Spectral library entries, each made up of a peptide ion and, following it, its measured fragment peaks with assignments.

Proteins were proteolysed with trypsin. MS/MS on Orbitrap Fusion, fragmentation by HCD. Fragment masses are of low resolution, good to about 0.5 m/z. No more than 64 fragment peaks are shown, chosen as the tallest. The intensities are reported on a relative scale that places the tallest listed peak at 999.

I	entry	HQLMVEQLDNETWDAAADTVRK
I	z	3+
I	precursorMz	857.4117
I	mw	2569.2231
MZ, RelativeIntensity, annotation
129.1, 131, y1-H2O+
157.1, 141, 
159.1, 201, immonium W
174.1, 242, 
175.1, 151, 
185.0, 130, 
200.1, 552, 
202.0, 383, 
228.2, 278, 
267.1, 201, 
285.1, 442, y2-H2O+
286.1, 210, 
303.2, 176, y2+
339.1, 141, 
342.1, 123, 
356.1, 493, 
357.1, 233, 
374.2, 196, 
412.2, 123, y11+++
416.3, 611, y8++
417.3, 140, 
470.2, 133, 
488.0, 137, 
505.1, 122, 
573.5, 108, 
583.3, 109, 
609.3, 166, b5+
618.3, 180, y5+
669.5, 181, b11++
674.3, 420, 
675.3, 172, 
689.3, 171, y6+
721.7, 181, 
738.3, 143, b6+
745.3, 157, 
760.4, 230, y7+
771.2, 208, 
784.4, 152, 
831.5, 232, y8+
853.0, 242, y15++
872.4, 523, 
873.5, 273, 
926.6, 605, 
945.2, 339, 
946.3, 435, y9+
961.5, 201, b8-H2O+
977.1, 999, b17++
978.0, 399, 
1001.7, 334, 
1033.7, 636, 
1034.6, 320, 
1067.6, 232, 
1098.8, 375, 
1099.6, 694, 
1102.7, 276, 
1132.5, 259, y10+
1133.6, 259, 
1134.7, 521, b20++
1153.6, 271, 
1185.2, 343, 
1213.5, 145, 
1233.7, 214, y11+
1261.5, 135, 
1438.7, 106, b12+
$$$$
Confidence: 99%

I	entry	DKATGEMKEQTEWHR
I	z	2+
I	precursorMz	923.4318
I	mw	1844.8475
MZ, RelativeIntensity, annotation
129.1, 92, 
175.0, 203, y1+
209.0, 32, 
226.2, 39, b2-H2O+
244.1, 82, b2+
260.1, 31, 
297.1, 55, b3-H2O+
312.1, 126, y2+
315.2, 80, b3+
388.2, 31, a4+
398.2, 31, b4-H2O+
416.2, 64, b4+
435.3, 62, 
436.2, 51, 
498.2, 191, y3+
499.3, 53, y3+ 13C
512.4, 148, 
585.4, 36, b6-NH3+
602.2, 81, b6+
618.2, 36, 
623.3, 37, y9++
627.3, 47, y4+
628.4, 44, 
693.9, 44, 
708.4, 93, 
710.4, 87, y5-H2O+
728.4, 89, y5+
766.6, 296, y12++
788.4, 999, 
789.4, 477, 
802.0, 279, y13++
856.4, 170, y6+
860.4, 471, 
865.7, 137, y14++
866.5, 201, 
884.5, 90, 
906.4, 243, 
914.7, 457, prec-H2O++
915.5, 309, 
985.4, 208, y7+
1016.5, 121, 
1023.5, 260, 
1024.5, 176, 
1058.5, 706, 
1059.5, 481, 
1060.5, 97, 
1113.5, 133, y8+
1114.5, 110, y8+ 13C
1115.6, 50, 
1119.5, 40, 
1244.6, 133, y9+
1245.5, 105, y9+ 13C
1246.6, 37, 
1348.6, 57, b12+
1373.6, 49, y10+
1374.6, 46, y10+ 13C
1430.5, 143, y11+
1431.7, 136, y11+ 13C
1531.6, 80, y12+
1532.6, 85, y12+ 13C
1533.7, 37, 
1602.7, 35, y13+
1671.7, 49, b14+
1672.6, 47, b14+ 13C
$$$$
Confidence: 99%